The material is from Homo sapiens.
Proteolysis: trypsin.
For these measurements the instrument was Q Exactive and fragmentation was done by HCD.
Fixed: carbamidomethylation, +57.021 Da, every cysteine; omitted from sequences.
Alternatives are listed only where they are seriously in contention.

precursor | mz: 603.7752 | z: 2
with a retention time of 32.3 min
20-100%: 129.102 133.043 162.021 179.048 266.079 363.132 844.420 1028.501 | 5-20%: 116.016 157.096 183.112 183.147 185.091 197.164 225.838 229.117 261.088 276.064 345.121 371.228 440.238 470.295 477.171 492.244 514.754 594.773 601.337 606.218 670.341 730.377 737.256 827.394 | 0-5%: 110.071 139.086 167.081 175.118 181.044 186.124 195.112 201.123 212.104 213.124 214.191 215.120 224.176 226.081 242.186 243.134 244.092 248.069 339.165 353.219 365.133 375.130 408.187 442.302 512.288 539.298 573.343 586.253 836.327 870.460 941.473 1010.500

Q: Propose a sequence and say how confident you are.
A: KIEVMENPSC
ID confidence: 99%

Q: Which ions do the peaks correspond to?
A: 179.048 [y1], 363.132 [y3], 844.420 [b7], 266.079 [y2], 1028.501 [b9], 133.043 [immonium C(cam)], 730.377 [b6], 470.295 [b4], 594.773 [precursor-H2O^2], 827.394 [b7-NH3], 601.337 [b5], 477.171 [y4], 185.091 [internal PS], 157.096 [internal PS-CO], 737.256 [y6], 345.121 [y3-H2O], 371.228 [b3], 261.088 [internal ME], 606.218 [y5], 514.754 [b9^2], 229.117 [internal EV], 353.219 [b3-H2O], 201.123 [internal EV-CO], 442.302 [a4], 1010.500 [b9-H2O], 226.081 [internal EN-H2O], 243.134 [internal IE], 375.130 [internal MEN], 212.104 [internal NP], 836.327 [y7], 248.069 [y2-H2O], 167.081 [internal PS-H2O], 224.176 [b2-H2O], 242.186 [b2], 214.191 [a2], 244.092 [internal EN], 573.343 [a5], 941.473 [b8]

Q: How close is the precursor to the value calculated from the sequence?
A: The calculated m/z is 603.7783, so the error is -5.1 ppm.